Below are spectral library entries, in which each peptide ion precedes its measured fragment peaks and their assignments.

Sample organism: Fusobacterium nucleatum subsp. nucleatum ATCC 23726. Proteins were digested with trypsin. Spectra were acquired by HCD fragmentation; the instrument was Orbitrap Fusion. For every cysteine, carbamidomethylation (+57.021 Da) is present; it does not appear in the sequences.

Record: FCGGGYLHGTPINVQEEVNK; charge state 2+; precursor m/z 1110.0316
m/z 165.102, rel 280
m/z 173.454, rel 140
m/z 183.149, rel 105
m/z 186.124, rel 115, label int. NV-CO
m/z 195.088, rel 111, label int. HG
m/z 201.124, rel 107
m/z 209.092, rel 163
m/z 214.119, rel 141, label int. NV
m/z 226.119, rel 374
m/z 228.135, rel 126, label int. IN
m/z 234.145, rel 127
m/z 241.082, rel 175, label int. EE-H2O
m/z 243.146, rel 98, label y_2-H2O
m/z 244.130, rel 323, label y_2-NH3
m/z 258.109, rel 390, label int. QE
m/z 259.093, rel 162, label int. EE
m/z 261.156, rel 999, label y_2
m/z 274.121, rel 179
m/z 287.099, rel 314
m/z 289.097, rel 99
m/z 296.136, rel 123, label int. HGT
m/z 308.107, rel 228, label b_2
m/z 325.188, rel 463, label int. PIN
m/z 332.103, rel 107, label int. CGGG
m/z 335.136, rel 140, label int. GGGY
m/z 343.198, rel 169, label y_3-NH3
m/z 360.225, rel 404, label y_3
m/z 369.141, rel 135, label int. QEE-H2O
m/z 370.125, rel 106
m/z 387.152, rel 294, label int. QEE
m/z 422.168, rel 189
m/z 424.256, rel 187, label int. PINV
m/z 434.262, rel 236
m/z 440.215, rel 110
m/z 448.220, rel 117
m/z 450.163, rel 371
m/z 467.171, rel 182
m/z 471.221, rel 113, label int. NVQE
m/z 471.257, rel 119, label y_4-H2O
m/z 486.221, rel 116, label int. VQEE
m/z 489.268, rel 371, label y_4
m/z 495.167, rel 170
m/z 518.226, rel 145
m/z 546.221, rel 128
m/z 547.346, rel 178
m/z 552.316, rel 133, label int. PINVQ
m/z 563.247, rel 201
m/z 578.295, rel 106
m/z 585.280, rel 113
m/z 597.214, rel 145
m/z 600.263, rel 119
m/z 608.251, rel 117
m/z 614.240, rel 307, label a_6
m/z 618.311, rel 320, label y_5
m/z 626.274, rel 129
m/z 632.269, rel 174
m/z 642.235, rel 219, label b_6
m/z 681.357, rel 129, label int. PINVQE
m/z 687.818, rel 137, label b_13++
m/z 719.385, rel 98
m/z 727.325, rel 217, label a_7
m/z 728.343, rel 147, label b_14-H2O++
m/z 729.342, rel 252, label y_6-NH3
m/z 737.854, rel 111
m/z 739.356, rel 188
m/z 743.349, rel 121
m/z 746.367, rel 281, label y_6
m/z 755.319, rel 122, label b_7
m/z 793.374, rel 99
m/z 810.400, rel 150
m/z 845.439, rel 129, label y_7
m/z 864.384, rel 410, label a_8
m/z 892.379, rel 598, label b_8
m/z 935.482, rel 120
m/z 949.400, rel 325, label b_9
m/z 959.478, rel 233, label y_8
m/z 968.430, rel 197
m/z 1006.430, rel 175
m/z 1022.454, rel 223, label a_10
m/z 1032.438, rel 196, label b_10-H2O
m/z 1050.448, rel 889, label b_10
m/z 1067.529, rel 139
m/z 1105.530, rel 119
m/z 1152.595, rel 98, label y_10-NH3
m/z 1169.616, rel 542, label y_10
m/z 1232.592, rel 119, label a_12
m/z 1243.691, rel 111
m/z 1260.584, rel 304, label b_12
m/z 1303.540, rel 227
m/z 1327.684, rel 362, label y_12
m/z 1374.626, rel 305, label b_13
m/z 1434.581, rel 153
m/z 1443.824, rel 110
m/z 1445.694, rel 102, label a_14
m/z 1446.715, rel 123
m/z 1447.720, rel 125, label y_13-NH3
m/z 1448.734, rel 179, label y_13-NH3 M+1
m/z 1464.746, rel 240, label y_13
m/z 1473.699, rel 252, label b_14
m/z 1549.604, rel 158
Match confidence: confident

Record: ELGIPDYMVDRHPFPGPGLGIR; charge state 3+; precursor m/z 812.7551
m/z 157.108, rel 19, label y_1-H2O
m/z 159.092, rel 284
m/z 171.113, rel 19, label int. LG
m/z 173.455, rel 146
m/z 175.119, rel 101, label y_1
m/z 185.093, rel 22, label int. PD-CO
m/z 185.165, rel 40
m/z 187.087, rel 20
m/z 197.129, rel 112
m/z 198.088, rel 18
m/z 201.124, rel 23
m/z 204.134, rel 23
m/z 212.103, rel 19, label int. GPG
m/z 213.087, rel 69, label int. PD
m/z 213.160, rel 33
m/z 215.139, rel 237, label a_2
m/z 216.098, rel 26
m/z 217.134, rel 63, label int. PF-CO
m/z 225.124, rel 453, label b_2-H2O
m/z 230.129, rel 19
m/z 233.129, rel 25
m/z 243.134, rel 134, label b_2
m/z 245.129, rel 29, label int. PF
m/z 254.150, rel 207
m/z 258.124, rel 27
m/z 258.145, rel 22
m/z 261.124, rel 38
m/z 282.146, rel 105, label b_3-H2O
m/z 300.156, rel 308, label b_3
m/z 309.156, rel 22, label int. PGPG
m/z 319.162, rel 19
m/z 362.204, rel 63
m/z 363.182, rel 32
m/z 366.179, rel 27
m/z 367.235, rel 89
m/z 375.168, rel 20
m/z 376.151, rel 84, label int. PDY
m/z 383.733, rel 50, label y_8++
m/z 385.245, rel 75
m/z 423.215, rel 59
m/z 424.187, rel 19
m/z 479.261, rel 19, label int. PGPGLG
m/z 488.257, rel 19
m/z 507.192, rel 28, label int. PDYM
m/z 525.268, rel 75
m/z 536.300, rel 23
m/z 556.253, rel 32
m/z 612.386, rel 32, label y_6
m/z 615.792, rel 52
m/z 629.791, rel 24
m/z 643.860, rel 23, label y_12-NH3++
m/z 651.326, rel 55
m/z 652.375, rel 290, label y_12++
m/z 665.309, rel 26
m/z 669.407, rel 44, label y_7
m/z 675.346, rel 42
m/z 688.335, rel 20
m/z 706.429, rel 23
m/z 709.888, rel 41, label y_13++
m/z 721.284, rel 24, label int. PDYMVD
m/z 749.433, rel 50, label y_8-NH3
m/z 759.423, rel 39, label y_14++
m/z 759.922, rel 51, label y_14++ M+1
m/z 764.411, rel 64
m/z 766.459, rel 332, label y_8
m/z 785.384, rel 176
m/z 802.370, rel 27
m/z 824.940, rel 80, label y_15++
m/z 835.448, rel 48
m/z 877.389, rel 83
m/z 892.468, rel 20
m/z 897.464, rel 19, label y_16-H2O++
m/z 897.965, rel 50, label y_16-NH3++
m/z 899.431, rel 43
m/z 906.474, rel 429, label y_16++
m/z 913.528, rel 33, label y_9
m/z 963.988, rel 68, label y_17++
m/z 970.460, rel 23
m/z 975.510, rel 45
m/z 982.999, rel 44
m/z 986.461, rel 38
m/z 993.528, rel 39
m/z 1003.510, rel 89, label y_18-H2O++
m/z 1004.004, rel 142, label y_18-NH3++
m/z 1010.581, rel 209, label y_10
m/z 1012.514, rel 999, label y_18++
m/z 1014.445, rel 56
m/z 1027.487, rel 31
m/z 1046.540, rel 82
m/z 1064.555, rel 65
m/z 1069.554, rel 23
m/z 1097.567, rel 134, label y_20++
m/z 1114.520, rel 69
m/z 1115.520, rel 70, label b_10-H2O
m/z 1121.571, rel 18
m/z 1147.640, rel 121, label y_11
m/z 1185.555, rel 46
m/z 1230.573, rel 35
m/z 1258.570, rel 60
m/z 1401.745, rel 18, label y_13-NH3
Match confidence: confident

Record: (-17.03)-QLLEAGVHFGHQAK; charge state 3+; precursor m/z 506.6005
m/z 129.102, rel 324, label y_1-H2O
m/z 130.086, rel 194, label y_1-NH3
m/z 136.076, rel 100
m/z 143.118, rel 40
m/z 147.113, rel 357, label y_1
m/z 159.113, rel 999
m/z 173.092, rel 41
m/z 173.456, rel 70
m/z 183.077, rel 66
m/z 183.150, rel 397
m/z 187.108, rel 148
m/z 197.129, rel 312, label a_2
m/z 200.140, rel 36, label y_2-H2O
m/z 211.145, rel 158
m/z 212.103, rel 42
m/z 215.139, rel 143
m/z 218.150, rel 135, label y_2
m/z 225.124, rel 55, label b_2
m/z 237.124, rel 442
m/z 243.135, rel 225
m/z 246.182, rel 141
m/z 257.140, rel 52
m/z 258.109, rel 55, label int. EAG
m/z 259.093, rel 97
m/z 260.198, rel 66
m/z 265.119, rel 76
m/z 276.146, rel 46
m/z 285.135, rel 75
m/z 294.157, rel 79, label int. GVH
m/z 304.141, rel 53
m/z 310.213, rel 43, label a_3
m/z 311.174, rel 72
m/z 316.151, rel 53
m/z 323.147, rel 70, label int. GHQ
m/z 328.199, rel 82, label y_3-H2O
m/z 329.183, rel 156, label y_3-NH3
m/z 337.199, rel 59
m/z 338.208, rel 79, label b_3
m/z 339.660, rel 34
m/z 340.187, rel 168
m/z 342.157, rel 67, label int. HFG
m/z 346.209, rel 80, label y_3
m/z 354.167, rel 45
m/z 359.184, rel 50
m/z 359.266, rel 81
m/z 362.189, rel 62
m/z 365.194, rel 70, label int. AGVH
m/z 372.177, rel 203
m/z 373.173, rel 85
m/z 394.184, rel 49, label int. GHQA
m/z 395.194, rel 56
m/z 403.708, rel 42
m/z 404.201, rel 46, label y_7-NH3++
m/z 412.713, rel 371, label y_7++
m/z 414.248, rel 795
m/z 417.705, rel 169
m/z 423.225, rel 36
m/z 441.233, rel 48
m/z 448.232, rel 73
m/z 451.221, rel 75
m/z 458.262, rel 37
m/z 469.230, rel 566
m/z 470.218, rel 69, label int. FGHQ
m/z 471.246, rel 44
m/z 473.223, rel 47
m/z 476.226, rel 106
m/z 479.216, rel 46, label int. HFGH
m/z 483.268, rel 68, label y_4
m/z 485.262, rel 66
m/z 486.259, rel 38
m/z 488.309, rel 114
m/z 490.758, rel 118, label y_9++
m/z 494.237, rel 44
m/z 526.277, rel 212, label y_10++
m/z 540.290, rel 250, label y_5
m/z 541.252, rel 67
m/z 554.320, rel 155
m/z 575.341, rel 42
m/z 581.793, rel 163, label y_11-H2O++
m/z 582.314, rel 349
m/z 590.798, rel 87, label y_11++
m/z 599.341, rel 64
m/z 607.275, rel 51
m/z 617.352, rel 492
m/z 623.295, rel 41
m/z 653.389, rel 40
m/z 680.315, rel 48
m/z 681.384, rel 86
m/z 687.359, rel 367, label y_6
m/z 706.345, rel 70
m/z 730.437, rel 568
m/z 745.448, rel 129
m/z 789.381, rel 47
m/z 807.394, rel 67, label y_7-NH3
m/z 817.378, rel 65
m/z 824.419, rel 256, label y_7
m/z 827.489, rel 587
m/z 834.402, rel 79
m/z 835.393, rel 56
m/z 980.507, rel 35, label y_9
Match confidence: confident

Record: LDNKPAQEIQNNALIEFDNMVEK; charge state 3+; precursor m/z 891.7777
m/z 157.133, rel 91
m/z 169.097, rel 151, label int. PA
m/z 173.448, rel 129
m/z 173.458, rel 119
m/z 183.112, rel 90
m/z 185.092, rel 125
m/z 187.107, rel 142
m/z 197.128, rel 102
m/z 199.180, rel 144
m/z 201.123, rel 132, label a_2
m/z 215.102, rel 341
m/z 215.139, rel 236, label int. EI-CO
m/z 226.118, rel 246
m/z 228.134, rel 118
m/z 229.093, rel 154, label int. NN
m/z 229.118, rel 220, label b_2
m/z 230.077, rel 163, label int. DN
m/z 237.123, rel 95
m/z 240.134, rel 137
m/z 242.150, rel 96, label int. IQ
m/z 243.109, rel 95, label int. QN
m/z 243.134, rel 168, label int. EI
m/z 243.145, rel 216, label int. NK
m/z 245.077, rel 204
m/z 258.145, rel 214, label y_2-H2O
m/z 276.155, rel 185, label y_2
m/z 292.129, rel 123
m/z 297.156, rel 271, label int. PAQ
m/z 300.130, rel 159, label int. NNA
m/z 323.135, rel 173
m/z 340.125, rel 165
m/z 341.146, rel 100
m/z 343.161, rel 159, label b_3
m/z 344.145, rel 230
m/z 357.152, rel 97, label int. QNN
m/z 361.118, rel 145, label int. DNM
m/z 375.224, rel 246, label y_3
m/z 377.146, rel 209, label int. FDN
m/z 411.161, rel 154
m/z 426.199, rel 378, label int. PAQE
m/z 428.189, rel 115, label int. QNNA
m/z 430.241, rel 99
m/z 436.219, rel 152
m/z 443.158, rel 97
m/z 448.728, rel 88, label b_8++
m/z 454.230, rel 105, label b_4-NH3
m/z 460.186, rel 104, label int. DNMV
m/z 471.256, rel 132, label b_4
m/z 488.177, rel 122
m/z 506.189, rel 95, label int. EFDN
m/z 506.265, rel 203, label y_4
m/z 508.187, rel 119, label int. FDNM
m/z 524.250, rel 91
m/z 539.283, rel 252, label int. PAQEI
m/z 541.273, rel 114
m/z 555.278, rel 175
m/z 561.232, rel 112
m/z 619.219, rel 166
m/z 620.207, rel 89
m/z 620.308, rel 387, label y_5
m/z 637.229, rel 238
m/z 639.343, rel 94, label b_6
m/z 667.341, rel 138, label int. PAQEIQ
m/z 674.832, rel 85, label b_12-NH3++
m/z 683.342, rel 126, label b_12++
m/z 710.349, rel 89, label b_13-NH3++
m/z 718.861, rel 259, label b_13++
m/z 735.336, rel 283, label y_6
m/z 750.314, rel 87
m/z 767.404, rel 206, label b_7
m/z 783.365, rel 88
m/z 879.419, rel 110, label b_8-NH3
m/z 882.404, rel 624, label y_7
m/z 895.429, rel 115
m/z 896.448, rel 512, label b_8
m/z 912.437, rel 125
m/z 949.439, rel 151
m/z 954.446, rel 84
m/z 956.481, rel 555
m/z 966.466, rel 279
m/z 981.516, rel 99
m/z 992.513, rel 92, label b_9-NH3
m/z 993.436, rel 177, label y_8-H2O
m/z 1009.533, rel 280, label b_9
m/z 1011.447, rel 999, label y_8
m/z 1063.529, rel 91
m/z 1084.575, rel 103
m/z 1085.579, rel 171
m/z 1098.512, rel 162
m/z 1124.531, rel 953, label y_9
m/z 1137.587, rel 174, label b_10
m/z 1213.616, rel 129
m/z 1214.621, rel 159
m/z 1237.615, rel 432, label y_10
m/z 1267.670, rel 99
m/z 1308.646, rel 150, label y_11
m/z 1325.643, rel 84
m/z 1326.670, rel 92
m/z 1327.694, rel 86
m/z 1422.695, rel 88, label y_12
Match confidence: confident

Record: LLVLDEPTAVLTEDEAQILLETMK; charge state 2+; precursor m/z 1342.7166
m/z 171.113, rel 148
m/z 173.451, rel 224
m/z 181.097, rel 116
m/z 183.113, rel 119
m/z 183.149, rel 96
m/z 185.092, rel 88
m/z 185.129, rel 110
m/z 185.165, rel 158
m/z 186.087, rel 88
m/z 197.129, rel 124
m/z 199.181, rel 447, label a_2
m/z 200.103, rel 90
m/z 201.124, rel 205
m/z 211.144, rel 107
m/z 213.087, rel 170
m/z 213.160, rel 239
m/z 215.139, rel 188
m/z 216.098, rel 104
m/z 227.176, rel 999, label b_2
m/z 228.135, rel 110
m/z 229.119, rel 232
m/z 233.165, rel 318
m/z 243.134, rel 165
m/z 244.166, rel 140
m/z 245.077, rel 220
m/z 252.135, rel 165, label int. PTA-H2O
m/z 254.150, rel 92
m/z 261.160, rel 434
m/z 265.119, rel 125
m/z 270.145, rel 218, label int. PTA
m/z 274.104, rel 87
m/z 281.223, rel 122
m/z 286.141, rel 138
m/z 287.136, rel 104
m/z 293.114, rel 271
m/z 299.172, rel 165
m/z 300.156, rel 141
m/z 305.183, rel 183
m/z 312.156, rel 130
m/z 326.172, rel 136
m/z 326.244, rel 438, label b_3
m/z 328.187, rel 228, label int. VLD
m/z 329.183, rel 127
m/z 341.219, rel 195
m/z 342.203, rel 118
m/z 357.177, rel 94
m/z 358.162, rel 412, label int. LDE
m/z 362.208, rel 92
m/z 369.214, rel 253, label int. PTAV
m/z 370.211, rel 131
m/z 374.244, rel 89
m/z 379.201, rel 248, label y_3
m/z 381.178, rel 104
m/z 399.225, rel 92
m/z 402.163, rel 157
m/z 418.267, rel 408
m/z 455.215, rel 94, label int. LDEP
m/z 457.230, rel 106, label int. VLDE
m/z 466.231, rel 89
m/z 471.246, rel 310
m/z 482.298, rel 133, label int. PTAVL
m/z 483.295, rel 112
m/z 490.234, rel 92, label y_4-H2O
m/z 508.244, rel 151, label y_4
m/z 547.288, rel 118
m/z 570.314, rel 159
m/z 572.311, rel 102
m/z 595.383, rel 93
m/z 612.337, rel 123
m/z 621.328, rel 229, label y_5
m/z 630.347, rel 952
m/z 713.390, rel 97
m/z 726.365, rel 109
m/z 731.394, rel 256
m/z 734.412, rel 332, label y_6
m/z 769.340, rel 89
m/z 787.349, rel 174
m/z 832.441, rel 408
m/z 839.450, rel 105
m/z 847.495, rel 152, label y_7
m/z 882.427, rel 106
m/z 900.434, rel 123
m/z 931.508, rel 206
m/z 975.558, rel 101, label y_8
m/z 1002.545, rel 199
m/z 1013.514, rel 103
m/z 1046.588, rel 91, label y_9
m/z 1149.616, rel 229
m/z 1175.629, rel 91, label y_10
m/z 1194.611, rel 151
m/z 1248.681, rel 169
m/z 1290.660, rel 118, label y_11
m/z 1347.749, rel 110
m/z 1419.712, rel 99, label y_12
m/z 1420.713, rel 106, label y_12 M+1
m/z 1518.793, rel 91
m/z 1520.758, rel 193, label y_13
m/z 1521.763, rel 240, label y_13 M+1
m/z 1582.793, rel 130
m/z 1633.835, rel 228, label y_14
Match confidence: confident